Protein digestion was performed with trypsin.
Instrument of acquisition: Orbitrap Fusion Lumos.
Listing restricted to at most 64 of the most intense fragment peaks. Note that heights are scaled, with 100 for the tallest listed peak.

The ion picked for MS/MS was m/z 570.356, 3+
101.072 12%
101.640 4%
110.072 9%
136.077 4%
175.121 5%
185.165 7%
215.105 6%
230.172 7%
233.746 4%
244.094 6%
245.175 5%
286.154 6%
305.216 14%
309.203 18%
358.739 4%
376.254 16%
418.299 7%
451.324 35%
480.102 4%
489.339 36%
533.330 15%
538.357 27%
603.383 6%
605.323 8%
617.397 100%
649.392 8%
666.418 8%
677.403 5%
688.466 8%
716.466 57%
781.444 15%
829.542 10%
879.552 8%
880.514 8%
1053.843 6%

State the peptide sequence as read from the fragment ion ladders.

The precursor at m/z 570.356 with charge 3+ has a neutral mass of 1708.046 Da.

y series, C-terminal residue first, counted from water plus a proton (19.018):
y1 451.324: +432.306 = K(+304.21)
y2 538.357: +87.033 = S
y3 666.418: +128.061 = Q
y4 781.444: +115.026 = D
y5 880.514: +99.070 = V
MH+ - last y ion: 828.54 = a stretch that the mass alone does not identify

b ions in order from the N-terminus, measured from a proton (1.007):
b1 376.254: +375.247 = A with the terminal +304.21
b2 489.339: +113.085 = L/I
b3 617.397: +128.058 = Q
b4 716.466: +99.069 = V

Joining the ladders at b 716.466 and y 880.514: 113.08 = L/I

Peptide match [+304.2071]-ALQVLVDQSK[+304.2071]; calc. mass 1708.038 Da. The mass differences alone cannot distinguish L from I.

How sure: 99%
Peak annotations: 451.324 = y1; 538.357 = y2; 666.418 = y3; 781.444 = y4; 880.514 = y5; 376.254 = b1; 489.339 = b2; 617.397 = b3; 716.466 = b4; 649.392 = y3-NH3; 215.105 = int(VD); 244.094 = int(DQ); 101.072 = imm. Q; 305.216 = tag ion